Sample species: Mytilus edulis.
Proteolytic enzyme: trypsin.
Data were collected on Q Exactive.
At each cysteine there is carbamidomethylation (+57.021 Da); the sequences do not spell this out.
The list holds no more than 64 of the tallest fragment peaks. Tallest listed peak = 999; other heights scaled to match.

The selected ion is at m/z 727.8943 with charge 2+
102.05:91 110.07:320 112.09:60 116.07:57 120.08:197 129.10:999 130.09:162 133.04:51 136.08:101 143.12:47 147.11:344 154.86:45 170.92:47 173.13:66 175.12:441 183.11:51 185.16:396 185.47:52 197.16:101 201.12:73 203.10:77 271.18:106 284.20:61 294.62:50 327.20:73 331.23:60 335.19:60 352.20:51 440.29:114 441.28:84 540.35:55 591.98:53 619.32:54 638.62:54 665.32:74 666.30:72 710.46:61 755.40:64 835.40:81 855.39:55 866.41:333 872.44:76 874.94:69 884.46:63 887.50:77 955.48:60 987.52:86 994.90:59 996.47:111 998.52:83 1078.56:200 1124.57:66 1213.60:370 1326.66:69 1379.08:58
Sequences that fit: {"KISEIEDATHLAK": "99%"}
Mods: none
Molecular formula: C63H107N17O22
Calculated monoisotopic mass: 1453.7777 Da
Explained intensity: 41%
Annotation:
  147.11 y1
  331.23 y3
  755.40 y7
  884.46 y8
  1213.60 y11
  1326.66 y12
  1124.57 b10
  619.32 b11(2+)
  129.10 y1-18
  130.09 y1-17
  201.12 y2-17
  352.20 int. THL
  102.05 imm E
  110.07 imm H